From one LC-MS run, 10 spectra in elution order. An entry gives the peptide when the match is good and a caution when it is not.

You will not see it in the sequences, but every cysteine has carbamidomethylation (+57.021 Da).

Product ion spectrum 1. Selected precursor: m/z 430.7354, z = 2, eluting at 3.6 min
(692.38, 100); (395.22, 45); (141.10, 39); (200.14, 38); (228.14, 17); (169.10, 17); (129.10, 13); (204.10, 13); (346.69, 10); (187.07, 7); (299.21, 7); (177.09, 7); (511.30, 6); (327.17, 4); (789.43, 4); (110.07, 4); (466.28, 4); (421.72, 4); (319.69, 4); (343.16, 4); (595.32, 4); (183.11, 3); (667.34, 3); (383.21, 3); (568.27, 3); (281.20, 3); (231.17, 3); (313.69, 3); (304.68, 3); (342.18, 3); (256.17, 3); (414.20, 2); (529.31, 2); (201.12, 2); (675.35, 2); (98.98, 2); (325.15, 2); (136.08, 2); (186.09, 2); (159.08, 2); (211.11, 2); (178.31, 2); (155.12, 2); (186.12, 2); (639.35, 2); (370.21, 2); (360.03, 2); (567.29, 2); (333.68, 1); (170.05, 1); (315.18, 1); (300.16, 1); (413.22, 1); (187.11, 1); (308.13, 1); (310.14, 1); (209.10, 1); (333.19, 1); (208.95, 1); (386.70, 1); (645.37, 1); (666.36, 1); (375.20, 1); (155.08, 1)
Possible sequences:
1) APPERKY (98%)
Calculated mass: 859.4552 Da; Precursor mass error: +1.2 ppm; Bonds covered: 4 of 6
Peak identities:
(692.38, 100) (y5+); (395.22, 45) (y6++); (141.10, 39) (a2+); (200.14, 38) (unknown); (228.14, 17) (unknown); (169.10, 17) (b2+); (129.10, 13) (unknown); (204.10, 13) (unknown); (346.69, 10) (y5++); (187.07, 7) (unknown); (299.21, 7) (unknown); (177.09, 7) (unknown); (511.30, 6) (int(PERK)); (327.17, 4) (unknown); (789.43, 4) (y6+); (110.07, 4) (unknown); (466.28, 4) (y3+); (421.72, 4) (unknown); (319.69, 4) (unknown); (343.16, 4) (unknown); (595.32, 4) (y4+); (183.11, 3) (unknown); (667.34, 3) (unknown); (383.21, 3) (int(PER)); (568.27, 3) (unknown); (281.20, 3) (unknown); (231.17, 3) (unknown); (313.69, 3) (unknown); (304.68, 3) (unknown); (342.18, 3) (unknown); (256.17, 3) (unknown); (414.20, 2) (unknown); (529.31, 2) (unknown); (201.12, 2) (unknown); (675.35, 2) (y5-NH3+); (98.98, 2) (unknown); (325.15, 2) (unknown); (136.08, 2) (Imm-Y); (186.09, 2) (unknown); (159.08, 2) (unknown); (211.11, 2) (unknown); (178.31, 2) (unknown); (155.12, 2) (unknown); (186.12, 2) (unknown); (639.35, 2) (unknown); (370.21, 2) (unknown); (360.03, 2) (unknown); (567.29, 2) (unknown); (333.68, 1) (unknown); (170.05, 1) (unknown); (315.18, 1) (unknown); (300.16, 1) (unknown); (413.22, 1) (unknown); (187.11, 1) (unknown); (308.13, 1) (unknown); (310.14, 1) (unknown); (209.10, 1) (unknown); (333.19, 1) (unknown); (208.95, 1) (unknown); (386.70, 1) (y6-NH3++); (645.37, 1) (unknown); (666.36, 1) (unknown); (375.20, 1) (unknown); (155.08, 1) (unknown)

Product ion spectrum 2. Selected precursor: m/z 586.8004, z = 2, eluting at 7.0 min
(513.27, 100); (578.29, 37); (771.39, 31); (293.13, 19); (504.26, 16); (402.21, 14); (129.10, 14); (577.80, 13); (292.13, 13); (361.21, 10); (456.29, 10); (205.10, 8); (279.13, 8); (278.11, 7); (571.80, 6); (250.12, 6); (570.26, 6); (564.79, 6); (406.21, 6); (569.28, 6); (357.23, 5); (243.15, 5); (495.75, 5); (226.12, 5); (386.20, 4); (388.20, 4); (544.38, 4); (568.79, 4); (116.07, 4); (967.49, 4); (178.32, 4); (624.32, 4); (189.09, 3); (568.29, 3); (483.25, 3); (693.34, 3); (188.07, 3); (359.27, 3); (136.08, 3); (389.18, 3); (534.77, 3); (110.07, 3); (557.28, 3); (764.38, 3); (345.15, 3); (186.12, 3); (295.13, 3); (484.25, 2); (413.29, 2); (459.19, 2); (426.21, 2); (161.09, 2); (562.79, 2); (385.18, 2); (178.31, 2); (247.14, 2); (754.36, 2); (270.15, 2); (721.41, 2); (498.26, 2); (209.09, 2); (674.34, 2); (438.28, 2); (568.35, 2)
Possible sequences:
1) STGRPGHASRF (99%)
Calculated mass: 1171.5847 Da; Precursor mass error: +1.4 ppm; Bonds covered: 7 of 10
Peak identities:
(513.27, 100) (unknown); (578.29, 37) (prec-NH3++); (771.39, 31) (y7+); (293.13, 19) (unknown); (504.26, 16) (b10++); (402.21, 14) (b4+); (129.10, 14) (unknown); (577.80, 13) (prec-H2O++); (292.13, 13) (unknown); (361.21, 10) (unknown); (456.29, 10) (unknown); (205.10, 8) (unknown); (279.13, 8) (unknown); (278.11, 7) (unknown); (571.80, 6) (unknown); (250.12, 6) (unknown); (570.26, 6) (unknown); (564.79, 6) (unknown); (406.21, 6) (unknown); (569.28, 6) (unknown); (357.23, 5) (unknown); (243.15, 5) (unknown); (495.75, 5) (b10-NH3++); (226.12, 5) (unknown); (386.20, 4) (y7++); (388.20, 4) (unknown); (544.38, 4) (unknown); (568.79, 4) (unknown); (116.07, 4) (unknown); (967.49, 4) (y9-NH3+); (178.32, 4) (unknown); (624.32, 4) (unknown); (189.09, 3) (b2+); (568.29, 3) (unknown); (483.25, 3) (unknown); (693.34, 3) (b7+); (188.07, 3) (unknown); (359.27, 3) (unknown); (136.08, 3) (unknown); (389.18, 3) (unknown); (534.77, 3) (y10-NH3++); (110.07, 3) (Imm-H); (557.28, 3) (unknown); (764.38, 3) (b8+); (345.15, 3) (unknown); (186.12, 3) (unknown); (295.13, 3) (unknown); (484.25, 2) (y9-NH3++); (413.29, 2) (unknown); (459.19, 2) (unknown); (426.21, 2) (b9++); (161.09, 2) (a2+); (562.79, 2) (unknown); (385.18, 2) (b4-NH3+); (178.31, 2) (unknown); (247.14, 2) (unknown); (754.36, 2) (y7-NH3+); (270.15, 2) (unknown); (721.41, 2) (unknown); (498.26, 2) (unknown); (209.09, 2) (unknown); (674.34, 2) (y6+); (438.28, 2) (unknown); (568.35, 2) (unknown)

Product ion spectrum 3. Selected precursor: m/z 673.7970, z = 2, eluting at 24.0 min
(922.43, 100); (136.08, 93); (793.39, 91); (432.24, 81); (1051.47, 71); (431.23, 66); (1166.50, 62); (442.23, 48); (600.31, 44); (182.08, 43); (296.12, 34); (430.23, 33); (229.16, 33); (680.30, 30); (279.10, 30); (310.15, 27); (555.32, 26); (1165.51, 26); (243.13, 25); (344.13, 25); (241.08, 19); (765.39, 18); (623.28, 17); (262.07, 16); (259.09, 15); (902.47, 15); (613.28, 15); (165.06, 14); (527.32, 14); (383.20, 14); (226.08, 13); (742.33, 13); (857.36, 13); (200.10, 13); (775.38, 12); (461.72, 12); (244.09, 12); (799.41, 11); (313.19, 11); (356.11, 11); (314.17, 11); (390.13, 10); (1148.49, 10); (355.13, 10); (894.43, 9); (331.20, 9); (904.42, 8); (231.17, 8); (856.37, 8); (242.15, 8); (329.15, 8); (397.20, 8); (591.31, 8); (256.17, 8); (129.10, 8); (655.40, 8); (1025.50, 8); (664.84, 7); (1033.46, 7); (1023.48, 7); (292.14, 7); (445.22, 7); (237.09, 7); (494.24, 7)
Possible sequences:
1) ATHPSEGLEENY (99%)
Calculated mass: 1345.5786 Da; Precursor mass error: +0.6 ppm; Bonds covered: 8 of 11
Peak identities:
(922.43, 100) (b9+); (136.08, 93) (Imm-Y); (793.39, 91) (b8+); (432.24, 81) (unknown); (1051.47, 71) (b10+); (431.23, 66) (unknown); (1166.50, 62) (unknown); (442.23, 48) (unknown); (600.31, 44) (unknown); (182.08, 43) (y1+); (296.12, 34) (y2+); (430.23, 33) (unknown); (229.16, 33) (unknown); (680.30, 30) (b7+); (279.10, 30) (y2-NH3+); (310.15, 27) (b3+); (555.32, 26) (unknown); (1165.51, 26) (b11+); (243.13, 25) (int(LE)); (344.13, 25) (unknown); (241.08, 19) (int(EE-H2O)); (765.39, 18) (a8+); (623.28, 17) (b6+); (262.07, 16) (unknown); (259.09, 15) (int(EE)); (902.47, 15) (unknown); (613.28, 15) (int(PSEGLE)); (165.06, 14) (unknown); (527.32, 14) (unknown); (383.20, 14) (unknown); (226.08, 13) (int(EN-H2O)); (742.33, 13) (unknown); (857.36, 13) (unknown); (200.10, 13) (unknown); (775.38, 12) (b8-H2O+); (461.72, 12) (b9++); (244.09, 12) (int(EN)); (799.41, 11) (unknown); (313.19, 11) (unknown); (356.11, 11) (unknown); (314.17, 11) (unknown); (390.13, 10) (unknown); (1148.49, 10) (b11-NH3+); (355.13, 10) (unknown); (894.43, 9) (a9+); (331.20, 9) (unknown); (904.42, 8) (b9-H2O+); (231.17, 8) (unknown); (856.37, 8) (unknown); (242.15, 8) (unknown); (329.15, 8) (unknown); (397.20, 8) (b8++); (591.31, 8) (unknown); (256.17, 8) (unknown); (129.10, 8) (unknown); (655.40, 8) (unknown); (1025.50, 8) (unknown); (664.84, 7) (unknown); (1033.46, 7) (b10-H2O+); (1023.48, 7) (a10+); (292.14, 7) (b3-H2O+); (445.22, 7) (unknown); (237.09, 7) (unknown); (494.24, 7) (b5+)

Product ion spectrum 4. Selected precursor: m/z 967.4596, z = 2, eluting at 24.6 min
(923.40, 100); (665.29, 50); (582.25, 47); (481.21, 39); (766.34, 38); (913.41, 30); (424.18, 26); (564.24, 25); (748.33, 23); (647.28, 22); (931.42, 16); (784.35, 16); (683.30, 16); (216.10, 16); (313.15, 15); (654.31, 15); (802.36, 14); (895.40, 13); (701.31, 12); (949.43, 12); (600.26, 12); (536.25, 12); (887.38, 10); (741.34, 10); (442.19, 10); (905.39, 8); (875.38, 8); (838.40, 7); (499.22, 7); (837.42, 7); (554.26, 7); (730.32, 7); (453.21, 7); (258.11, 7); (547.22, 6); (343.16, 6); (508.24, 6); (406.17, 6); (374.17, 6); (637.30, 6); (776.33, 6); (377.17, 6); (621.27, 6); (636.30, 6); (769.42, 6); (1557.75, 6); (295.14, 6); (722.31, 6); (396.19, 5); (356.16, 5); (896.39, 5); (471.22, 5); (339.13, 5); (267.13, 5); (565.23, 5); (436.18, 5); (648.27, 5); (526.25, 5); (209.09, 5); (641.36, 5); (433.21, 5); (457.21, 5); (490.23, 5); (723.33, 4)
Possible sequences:
1) KVDNALQSGNSQESVTEQ (50%)
Peak identities:
(923.40, 100) (unknown); (665.29, 50) (unknown); (582.25, 47) (unknown); (481.21, 39) (unknown); (766.34, 38) (unknown); (913.41, 30) (unknown); (424.18, 26) (unknown); (564.24, 25) (unknown); (748.33, 23) (unknown); (647.28, 22) (unknown); (931.42, 16) (unknown); (784.35, 16) (unknown); (683.30, 16) (unknown); (216.10, 16) (unknown); (313.15, 15) (unknown); (654.31, 15) (unknown); (802.36, 14) (y7-H2O+); (895.40, 13) (unknown); (701.31, 12) (unknown); (949.43, 12) (unknown); (600.26, 12) (unknown); (536.25, 12) (unknown); (887.38, 10) (unknown); (741.34, 10) (unknown); (442.19, 10) (unknown); (905.39, 8) (unknown); (875.38, 8) (unknown); (838.40, 7) (unknown); (499.22, 7) (unknown); (837.42, 7) (unknown); (554.26, 7) (unknown); (730.32, 7) (unknown); (453.21, 7) (unknown); (258.11, 7) (y2-H2O+); (547.22, 6) (unknown); (343.16, 6) (unknown); (508.24, 6) (unknown); (406.17, 6) (unknown); (374.17, 6) (unknown); (637.30, 6) (unknown); (776.33, 6) (unknown); (377.17, 6) (y3+); (621.27, 6) (unknown); (636.30, 6) (unknown); (769.42, 6) (b7+); (1557.75, 6) (b15+); (295.14, 6) (unknown); (722.31, 6) (unknown); (396.19, 5) (unknown); (356.16, 5) (unknown); (896.39, 5) (unknown); (471.22, 5) (unknown); (339.13, 5) (unknown); (267.13, 5) (unknown); (565.23, 5) (unknown); (436.18, 5) (unknown); (648.27, 5) (unknown); (526.25, 5) (unknown); (209.09, 5) (unknown); (641.36, 5) (b6+); (433.21, 5) (unknown); (457.21, 5) (unknown); (490.23, 5) (unknown); (723.33, 4) (unknown)

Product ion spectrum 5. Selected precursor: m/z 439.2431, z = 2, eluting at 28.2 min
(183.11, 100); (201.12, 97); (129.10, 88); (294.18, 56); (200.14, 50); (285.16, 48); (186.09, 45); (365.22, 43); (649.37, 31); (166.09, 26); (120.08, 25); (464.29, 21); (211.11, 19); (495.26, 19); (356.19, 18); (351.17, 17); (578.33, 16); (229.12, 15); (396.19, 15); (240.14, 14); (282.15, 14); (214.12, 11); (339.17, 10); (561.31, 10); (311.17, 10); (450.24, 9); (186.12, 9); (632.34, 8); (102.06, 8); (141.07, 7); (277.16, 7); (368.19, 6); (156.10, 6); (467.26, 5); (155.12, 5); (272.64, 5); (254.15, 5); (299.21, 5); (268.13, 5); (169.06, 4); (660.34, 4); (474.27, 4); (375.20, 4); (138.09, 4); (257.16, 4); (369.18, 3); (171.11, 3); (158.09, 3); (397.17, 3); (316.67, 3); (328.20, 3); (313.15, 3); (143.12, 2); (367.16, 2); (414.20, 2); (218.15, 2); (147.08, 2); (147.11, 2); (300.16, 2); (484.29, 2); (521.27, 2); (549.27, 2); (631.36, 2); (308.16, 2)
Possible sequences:
1) EVANVAKF (99%)
Calculated mass: 876.4705 Da; Precursor mass error: +1.3 ppm; Bonds covered: 6 of 7
Peak identities:
(183.11, 100) (unknown); (201.12, 97) (a2+); (129.10, 88) (unknown); (294.18, 56) (y2+); (200.14, 50) (int(AK)); (285.16, 48) (int(VAN)); (186.09, 45) (int(AN)); (365.22, 43) (y3+); (649.37, 31) (y6+); (166.09, 26) (y1+); (120.08, 25) (Imm-F); (464.29, 21) (y4+); (211.11, 19) (b2-H2O+); (495.26, 19) (b5-H2O+); (356.19, 18) (int(ANVA)); (351.17, 17) (unknown); (578.33, 16) (y5+); (229.12, 15) (b2+); (396.19, 15) (b4-H2O+); (240.14, 14) (unknown); (282.15, 14) (b3-H2O+); (214.12, 11) (int(NV)); (339.17, 10) (unknown); (561.31, 10) (y5-NH3+); (311.17, 10) (unknown); (450.24, 9) (unknown); (186.12, 9) (int(NV-CO)); (632.34, 8) (y6-NH3+); (102.06, 8) (a1+); (141.07, 7) (unknown); (277.16, 7) (y2-NH3+); (368.19, 6) (unknown); (156.10, 6) (unknown); (467.26, 5) (unknown); (155.12, 5) (unknown); (272.64, 5) (unknown); (254.15, 5) (unknown); (299.21, 5) (int(VAK)); (268.13, 5) (unknown); (169.06, 4) (unknown); (660.34, 4) (unknown); (474.27, 4) (unknown); (375.20, 4) (unknown); (138.09, 4) (unknown); (257.16, 4) (unknown); (369.18, 3) (unknown); (171.11, 3) (int(VA)); (158.09, 3) (int(AN-CO)); (397.17, 3) (b4-NH3+); (316.67, 3) (y6-NH3++); (328.20, 3) (unknown); (313.15, 3) (unknown); (143.12, 2) (int(VA-CO)); (367.16, 2) (unknown); (414.20, 2) (b4+); (218.15, 2) (unknown); (147.08, 2) (unknown); (147.11, 2) (unknown); (300.16, 2) (b3+); (484.29, 2) (unknown); (521.27, 2) (unknown); (549.27, 2) (unknown); (631.36, 2) (unknown); (308.16, 2) (unknown)

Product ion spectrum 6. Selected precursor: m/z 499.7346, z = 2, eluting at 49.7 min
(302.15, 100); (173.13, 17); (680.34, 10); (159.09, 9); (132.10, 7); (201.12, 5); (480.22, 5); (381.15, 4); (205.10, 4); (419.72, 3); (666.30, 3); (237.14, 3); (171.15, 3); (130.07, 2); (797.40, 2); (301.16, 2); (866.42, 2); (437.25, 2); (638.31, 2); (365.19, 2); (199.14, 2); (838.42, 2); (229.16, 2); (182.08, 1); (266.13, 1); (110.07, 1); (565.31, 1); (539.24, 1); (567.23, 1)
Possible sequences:
1) TCVNVVGSY (35%)
Peak identities:
(302.15, 100) (unknown); (173.13, 17) (unknown); (680.34, 10) (unknown); (159.09, 9) (unknown); (132.10, 7) (unknown); (201.12, 5) (unknown); (480.22, 5) (unknown); (381.15, 4) (unknown); (205.10, 4) (unknown); (419.72, 3) (unknown); (666.30, 3) (unknown); (237.14, 3) (unknown); (171.15, 3) (unknown); (130.07, 2) (unknown); (797.40, 2) (unknown); (301.16, 2) (unknown); (866.42, 2) (unknown); (437.25, 2) (unknown); (638.31, 2) (y6+); (365.19, 2) (unknown); (199.14, 2) (unknown); (838.42, 2) (unknown); (229.16, 2) (unknown); (182.08, 1) (y1+); (266.13, 1) (unknown); (110.07, 1) (unknown); (565.31, 1) (unknown); (539.24, 1) (unknown); (567.23, 1) (unknown)

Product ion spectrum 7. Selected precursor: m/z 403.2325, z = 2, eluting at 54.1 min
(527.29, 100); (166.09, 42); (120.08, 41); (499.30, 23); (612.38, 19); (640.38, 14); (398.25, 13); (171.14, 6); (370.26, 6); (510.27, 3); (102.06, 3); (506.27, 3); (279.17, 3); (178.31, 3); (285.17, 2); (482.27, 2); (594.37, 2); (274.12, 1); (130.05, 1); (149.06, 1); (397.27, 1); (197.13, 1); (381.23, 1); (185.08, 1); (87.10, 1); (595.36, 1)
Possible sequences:
1) RAGIEIF (98%)
Calculated mass: 804.4494 Da; Precursor mass error: +1.3 ppm; Bonds covered: 4 of 6
Peak identities:
(527.29, 100) (b5+); (166.09, 42) (y1+); (120.08, 41) (Imm-F); (499.30, 23) (a5+); (612.38, 19) (a6+); (640.38, 14) (b6+); (398.25, 13) (b4+); (171.14, 6) (unknown); (370.26, 6) (a4+); (510.27, 3) (b5-NH3+); (102.06, 3) (Imm-E); (506.27, 3) (unknown); (279.17, 3) (y2+); (178.31, 3) (unknown); (285.17, 2) (b3+); (482.27, 2) (unknown); (594.37, 2) (unknown); (274.12, 1) (unknown); (130.05, 1) (unknown); (149.06, 1) (unknown); (397.27, 1) (unknown); (197.13, 1) (unknown); (381.23, 1) (b4-NH3+); (185.08, 1) (unknown); (87.10, 1) (unknown); (595.36, 1) (unknown)

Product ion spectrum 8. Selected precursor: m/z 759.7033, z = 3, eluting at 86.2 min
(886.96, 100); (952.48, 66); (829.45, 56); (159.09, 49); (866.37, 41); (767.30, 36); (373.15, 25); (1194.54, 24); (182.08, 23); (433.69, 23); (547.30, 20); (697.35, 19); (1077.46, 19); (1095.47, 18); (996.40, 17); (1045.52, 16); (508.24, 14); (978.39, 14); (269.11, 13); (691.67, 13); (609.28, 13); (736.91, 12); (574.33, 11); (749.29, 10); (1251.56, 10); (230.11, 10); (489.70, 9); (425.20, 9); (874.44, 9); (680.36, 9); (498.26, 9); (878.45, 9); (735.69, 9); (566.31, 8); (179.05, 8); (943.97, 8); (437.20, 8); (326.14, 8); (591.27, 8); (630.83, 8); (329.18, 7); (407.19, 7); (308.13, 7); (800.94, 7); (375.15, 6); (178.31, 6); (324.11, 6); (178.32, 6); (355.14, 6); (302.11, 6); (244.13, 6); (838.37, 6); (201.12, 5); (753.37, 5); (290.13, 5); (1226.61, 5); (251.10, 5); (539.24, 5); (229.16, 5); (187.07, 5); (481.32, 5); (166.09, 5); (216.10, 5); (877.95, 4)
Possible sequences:
1) ADWMDGQLVEKGRQDMRQL as its M+1 isotope (99%)
Calculated mass: 2275.0838 Da; Bonds covered: 11 of 18
Peak identities:
(886.96, 100) (y15++); (952.48, 66) (y16++); (829.45, 56) (y14++); (159.09, 49) (Imm-W); (866.37, 41) (unknown); (767.30, 36) (unknown); (373.15, 25) (b3+); (1194.54, 24) (unknown); (182.08, 23) (unknown); (433.69, 23) (unknown); (547.30, 20) (y4+); (697.35, 19) (y17+++); (1077.46, 19) (unknown); (1095.47, 18) (unknown); (996.40, 17) (unknown); (1045.52, 16) (y17++); (508.24, 14) (unknown); (978.39, 14) (unknown); (269.11, 13) (unknown); (691.67, 13) (unknown); (609.28, 13) (unknown); (736.91, 12) (y12++); (574.33, 11) (unknown); (749.29, 10) (unknown); (1251.56, 10) (unknown); (230.11, 10) (unknown); (489.70, 9) (unknown); (425.20, 9) (unknown); (874.44, 9) (unknown); (680.36, 9) (y11++); (498.26, 9) (unknown); (878.45, 9) (y15-NH3++); (735.69, 9) (y18+++); (566.31, 8) (y9++); (179.05, 8) (unknown); (943.97, 8) (y16-NH3++); (437.20, 8) (unknown); (326.14, 8) (unknown); (591.27, 8) (unknown); (630.83, 8) (y10++); (329.18, 7) (unknown); (407.19, 7) (unknown); (308.13, 7) (unknown); (800.94, 7) (y13++); (375.15, 6) (unknown); (178.31, 6) (unknown); (324.11, 6) (unknown); (178.32, 6) (unknown); (355.14, 6) (b3-H2O+); (302.11, 6) (int(DW)); (244.13, 6) (unknown); (838.37, 6) (unknown); (201.12, 5) (unknown); (753.37, 5) (prec-H2O+++); (290.13, 5) (unknown); (1226.61, 5) (unknown); (251.10, 5) (unknown); (539.24, 5) (unknown); (229.16, 5) (unknown); (187.07, 5) (b2+); (481.32, 5) (unknown); (166.09, 5) (unknown); (216.10, 5) (unknown); (877.95, 4) (y15-H2O++)

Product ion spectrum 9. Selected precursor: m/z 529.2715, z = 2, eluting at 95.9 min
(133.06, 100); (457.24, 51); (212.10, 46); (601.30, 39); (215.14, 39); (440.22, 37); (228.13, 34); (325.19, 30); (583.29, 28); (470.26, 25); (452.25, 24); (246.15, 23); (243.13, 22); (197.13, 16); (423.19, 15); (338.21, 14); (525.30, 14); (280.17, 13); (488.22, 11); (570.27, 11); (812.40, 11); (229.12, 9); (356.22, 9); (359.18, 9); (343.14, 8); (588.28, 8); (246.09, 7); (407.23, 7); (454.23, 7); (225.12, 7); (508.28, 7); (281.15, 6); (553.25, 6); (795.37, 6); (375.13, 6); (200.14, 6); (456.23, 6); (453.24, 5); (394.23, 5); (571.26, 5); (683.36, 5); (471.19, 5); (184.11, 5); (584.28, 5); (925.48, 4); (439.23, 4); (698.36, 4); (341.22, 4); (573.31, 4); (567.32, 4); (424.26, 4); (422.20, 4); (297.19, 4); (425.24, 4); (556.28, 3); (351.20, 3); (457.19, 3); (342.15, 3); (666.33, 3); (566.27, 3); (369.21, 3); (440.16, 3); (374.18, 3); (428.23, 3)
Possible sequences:
1) EILNMPNLN (99%)
Calculated mass: 1056.5274 Da; Precursor mass error: +1.0 ppm; Bonds covered: 7 of 8
Peak identities:
(133.06, 100) (y1+); (457.24, 51) (y4+); (212.10, 46) (int(PN)); (601.30, 39) (b5+); (215.14, 39) (a2+); (440.22, 37) (y4-NH3+); (228.13, 34) (y2-H2O+); (325.19, 30) (int(PNL)); (583.29, 28) (b5-H2O+); (470.26, 25) (b4+); (452.25, 24) (b4-H2O+); (246.15, 23) (y2+); (243.13, 22) (b2+); (197.13, 16) (unknown); (423.19, 15) (unknown); (338.21, 14) (b3-H2O+); (525.30, 14) (unknown); (280.17, 13) (unknown); (488.22, 11) (unknown); (570.27, 11) (unknown); (812.40, 11) (b7+); (229.12, 9) (y2-NH3+); (356.22, 9) (b3+); (359.18, 9) (int(LNM)); (343.14, 8) (int(NMP)); (588.28, 8) (y5+); (246.09, 7) (int(NM)); (407.23, 7) (unknown); (454.23, 7) (unknown); (225.12, 7) (b2-H2O+); (508.28, 7) (unknown); (281.15, 6) (unknown); (553.25, 6) (unknown); (795.37, 6) (b7-NH3+); (375.13, 6) (unknown); (200.14, 6) (unknown); (456.23, 6) (int(LNMP)); (453.24, 5) (b4-NH3+); (394.23, 5) (unknown); (571.26, 5) (y5-NH3+); (683.36, 5) (unknown); (471.19, 5) (unknown); (184.11, 5) (int(PN-CO)); (584.28, 5) (b5-NH3+); (925.48, 4) (b8+); (439.23, 4) (y4-H2O+); (698.36, 4) (b6+); (341.22, 4) (int(ILN)); (573.31, 4) (a5+); (567.32, 4) (unknown); (424.26, 4) (unknown); (422.20, 4) (unknown); (297.19, 4) (unknown); (425.24, 4) (unknown); (556.28, 3) (unknown); (351.20, 3) (unknown); (457.19, 3) (int(NMPN)); (342.15, 3) (unknown); (666.33, 3) (unknown); (566.27, 3) (unknown); (369.21, 3) (unknown); (440.16, 3) (unknown); (374.18, 3) (unknown); (428.23, 3) (unknown)

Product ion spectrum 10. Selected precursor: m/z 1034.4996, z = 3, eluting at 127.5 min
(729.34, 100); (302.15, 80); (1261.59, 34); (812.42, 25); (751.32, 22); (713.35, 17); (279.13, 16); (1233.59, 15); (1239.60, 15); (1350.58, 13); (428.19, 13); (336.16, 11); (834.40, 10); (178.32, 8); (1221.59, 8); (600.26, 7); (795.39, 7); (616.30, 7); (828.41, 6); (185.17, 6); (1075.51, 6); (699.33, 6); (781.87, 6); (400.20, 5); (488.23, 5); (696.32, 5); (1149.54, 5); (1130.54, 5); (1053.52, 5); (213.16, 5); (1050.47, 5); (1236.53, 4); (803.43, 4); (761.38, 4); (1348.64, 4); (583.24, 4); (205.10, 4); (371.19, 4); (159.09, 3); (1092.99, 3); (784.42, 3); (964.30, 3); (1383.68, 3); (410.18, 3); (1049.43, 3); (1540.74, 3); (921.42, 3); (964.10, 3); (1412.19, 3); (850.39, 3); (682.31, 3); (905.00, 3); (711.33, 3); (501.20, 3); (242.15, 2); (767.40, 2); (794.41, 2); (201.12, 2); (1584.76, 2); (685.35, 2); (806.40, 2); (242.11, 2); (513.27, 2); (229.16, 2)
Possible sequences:
1) SNTEDLPLVTKM[+15.9949]CHIGCPDIPSLGLGPY as its M+1 isotope (55%)
Peak identities:
(729.34, 100) (unknown); (302.15, 80) (unknown); (1261.59, 34) (unknown); (812.42, 25) (unknown); (751.32, 22) (unknown); (713.35, 17) (unknown); (279.13, 16) (y2+); (1233.59, 15) (unknown); (1239.60, 15) (unknown); (1350.58, 13) (unknown); (428.19, 13) (unknown); (336.16, 11) (y3+); (834.40, 10) (unknown); (178.32, 8) (unknown); (1221.59, 8) (unknown); (600.26, 7) (unknown); (795.39, 7) (unknown); (616.30, 7) (unknown); (828.41, 6) (unknown); (185.17, 6) (unknown); (1075.51, 6) (unknown); (699.33, 6) (unknown); (781.87, 6) (unknown); (400.20, 5) (unknown); (488.23, 5) (unknown); (696.32, 5) (unknown); (1149.54, 5) (b20++); (1130.54, 5) (unknown); (1053.52, 5) (unknown); (213.16, 5) (unknown); (1050.47, 5) (unknown); (1236.53, 4) (unknown); (803.43, 4) (y8+); (761.38, 4) (unknown); (1348.64, 4) (unknown); (583.24, 4) (unknown); (205.10, 4) (unknown); (371.19, 4) (unknown); (159.09, 3) (unknown); (1092.99, 3) (b19++); (784.42, 3) (unknown); (964.30, 3) (unknown); (1383.68, 3) (unknown); (410.18, 3) (unknown); (1049.43, 3) (unknown); (1540.74, 3) (unknown); (921.42, 3) (unknown); (964.10, 3) (unknown); (1412.19, 3) (unknown); (850.39, 3) (unknown); (682.31, 3) (unknown); (905.00, 3) (unknown); (711.33, 3) (unknown); (501.20, 3) (unknown); (242.15, 2) (unknown); (767.40, 2) (unknown); (794.41, 2) (unknown); (201.12, 2) (unknown); (1584.76, 2) (unknown); (685.35, 2) (unknown); (806.40, 2) (unknown); (242.11, 2) (unknown); (513.27, 2) (unknown); (229.16, 2) (unknown)

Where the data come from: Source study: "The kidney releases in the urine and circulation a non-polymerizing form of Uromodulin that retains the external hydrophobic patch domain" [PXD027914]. The biological source of the sample is Homo sapiens. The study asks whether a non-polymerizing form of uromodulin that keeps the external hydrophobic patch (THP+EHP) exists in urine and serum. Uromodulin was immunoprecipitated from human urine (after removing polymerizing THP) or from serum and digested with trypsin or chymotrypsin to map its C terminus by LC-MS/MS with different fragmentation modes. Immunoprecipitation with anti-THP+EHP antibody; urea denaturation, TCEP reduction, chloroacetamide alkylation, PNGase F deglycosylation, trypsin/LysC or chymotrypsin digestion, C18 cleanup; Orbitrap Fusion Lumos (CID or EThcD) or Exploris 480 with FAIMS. Sample conditions: method: Orbitrap Fusion Lumos, chymotrypsin digest, EThcD. Cleavage enzyme: chymotrypsin. Fragmentation by HCD.